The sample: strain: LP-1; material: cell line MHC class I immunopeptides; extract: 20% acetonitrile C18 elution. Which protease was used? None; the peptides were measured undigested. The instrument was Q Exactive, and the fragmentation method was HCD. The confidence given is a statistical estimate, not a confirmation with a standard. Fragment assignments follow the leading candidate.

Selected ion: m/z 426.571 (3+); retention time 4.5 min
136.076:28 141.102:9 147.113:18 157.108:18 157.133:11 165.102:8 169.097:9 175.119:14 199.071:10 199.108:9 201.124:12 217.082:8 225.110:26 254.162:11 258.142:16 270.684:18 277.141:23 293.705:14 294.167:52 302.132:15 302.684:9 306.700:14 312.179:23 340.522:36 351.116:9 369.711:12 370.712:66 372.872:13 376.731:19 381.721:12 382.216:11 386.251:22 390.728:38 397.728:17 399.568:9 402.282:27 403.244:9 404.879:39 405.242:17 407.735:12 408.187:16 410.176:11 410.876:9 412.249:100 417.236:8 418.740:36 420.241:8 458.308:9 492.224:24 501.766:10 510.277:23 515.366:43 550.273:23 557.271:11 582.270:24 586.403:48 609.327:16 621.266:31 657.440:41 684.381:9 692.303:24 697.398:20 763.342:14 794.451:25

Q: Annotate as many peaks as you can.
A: 147.11 = y1, 402.28 = y3, 515.37 = y4, 586.40 = y5, 293.71 = y5(2+), 657.44 = y6, 492.22 = b4, 621.27 = b5, 692.30 = b6, 763.34 = b7, 557.27 = b5-CH4SO, 302.13 = b5-H2O(2+)

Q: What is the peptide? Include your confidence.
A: RTM[Oxidation]SEAALVRK
Confidence: confident

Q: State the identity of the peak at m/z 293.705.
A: The peak at m/z 293.705 is assigned to y5(2+), which represents the last 5 residues (ALVRK), charge 2+.

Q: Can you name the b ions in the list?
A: b4, b5, b6 and b7.